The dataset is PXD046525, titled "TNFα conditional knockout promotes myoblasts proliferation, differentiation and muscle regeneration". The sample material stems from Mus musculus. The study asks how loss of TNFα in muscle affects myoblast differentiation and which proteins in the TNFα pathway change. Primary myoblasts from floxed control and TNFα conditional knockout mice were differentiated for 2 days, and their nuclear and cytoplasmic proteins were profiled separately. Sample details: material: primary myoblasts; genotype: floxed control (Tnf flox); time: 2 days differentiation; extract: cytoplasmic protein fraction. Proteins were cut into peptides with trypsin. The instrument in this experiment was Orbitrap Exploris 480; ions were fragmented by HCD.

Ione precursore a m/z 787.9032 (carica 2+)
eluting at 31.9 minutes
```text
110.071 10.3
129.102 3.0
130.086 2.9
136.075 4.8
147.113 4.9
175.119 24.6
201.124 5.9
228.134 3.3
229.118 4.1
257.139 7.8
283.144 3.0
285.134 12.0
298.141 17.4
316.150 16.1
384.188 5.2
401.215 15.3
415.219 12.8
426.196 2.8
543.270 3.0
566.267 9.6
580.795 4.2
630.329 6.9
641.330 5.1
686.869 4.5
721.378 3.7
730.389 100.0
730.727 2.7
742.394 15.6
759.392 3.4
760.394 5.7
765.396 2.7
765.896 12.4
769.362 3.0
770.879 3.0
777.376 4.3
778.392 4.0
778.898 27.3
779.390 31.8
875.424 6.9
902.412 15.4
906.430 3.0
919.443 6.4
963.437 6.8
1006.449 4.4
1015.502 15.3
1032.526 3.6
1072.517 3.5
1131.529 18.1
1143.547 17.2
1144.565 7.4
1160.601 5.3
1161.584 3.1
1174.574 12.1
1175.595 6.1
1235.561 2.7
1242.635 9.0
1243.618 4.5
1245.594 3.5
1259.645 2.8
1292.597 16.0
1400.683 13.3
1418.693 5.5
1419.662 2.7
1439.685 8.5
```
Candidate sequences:
1. DSIVQLC(cam)TTRPER (99%)
Modifications: carbamidomethylation on C7; Elemental formula: C64H111N21O23S; Theoretical neutral mass: 1573.7882 Da; Error: +2.3 ppm; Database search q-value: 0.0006; Protein: cAMP-dependent protein kinase type I-alpha regulatory subunit (Prkar1a, Q9DBC7); Protein positions: 33-45
Fragment annotation:
175.119 → y(1)
201.124 → int. SI
228.134 → int. VQ
298.141 → b(3)-H2O
316.150 → b(3)
384.188 → y(3)-NH3
401.215 → y(3)
415.219 → b(4)
543.270 → b(5)
580.795 → y(9)++
630.329 → y(10)++
641.330 → y(5)-NH3
686.869 → y(11)++
721.378 → y(12)-H2O++
730.389 → y(12)++
778.898 → parent-H2O++
779.390 → parent-NH3++
902.412 → y(7)-NH3
919.443 → y(7)
1015.502 → y(8)-NH3
1032.526 → y(8)
1143.547 → y(9)-NH3
1242.635 → y(10)-NH3
1259.645 → y(10)
1400.683 → b(12)